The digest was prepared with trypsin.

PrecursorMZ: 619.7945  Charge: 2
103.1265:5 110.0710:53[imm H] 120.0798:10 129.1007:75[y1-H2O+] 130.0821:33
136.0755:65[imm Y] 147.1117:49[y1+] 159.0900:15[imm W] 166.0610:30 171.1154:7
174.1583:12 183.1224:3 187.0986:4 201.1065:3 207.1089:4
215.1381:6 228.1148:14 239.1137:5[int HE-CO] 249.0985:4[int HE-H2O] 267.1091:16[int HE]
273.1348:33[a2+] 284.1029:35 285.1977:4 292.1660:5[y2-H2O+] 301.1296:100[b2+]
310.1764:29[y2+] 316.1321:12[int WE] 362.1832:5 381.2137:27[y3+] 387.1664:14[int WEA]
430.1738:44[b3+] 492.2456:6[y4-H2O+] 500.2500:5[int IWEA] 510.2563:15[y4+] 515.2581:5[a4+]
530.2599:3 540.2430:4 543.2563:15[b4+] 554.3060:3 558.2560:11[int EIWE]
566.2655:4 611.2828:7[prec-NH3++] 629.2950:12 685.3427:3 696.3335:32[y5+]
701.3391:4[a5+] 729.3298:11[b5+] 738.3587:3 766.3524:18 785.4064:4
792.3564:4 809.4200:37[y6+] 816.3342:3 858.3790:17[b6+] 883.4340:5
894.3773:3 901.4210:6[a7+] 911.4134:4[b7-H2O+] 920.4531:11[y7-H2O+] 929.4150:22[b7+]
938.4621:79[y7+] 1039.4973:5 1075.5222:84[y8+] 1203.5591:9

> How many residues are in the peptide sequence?
A total of 9 residues.

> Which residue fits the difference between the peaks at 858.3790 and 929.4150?
The distance between the peaks is 71.0360, which fits the residue mass of alanine (A), 71.0371.

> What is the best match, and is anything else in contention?
* YHEIWEAYK [99%]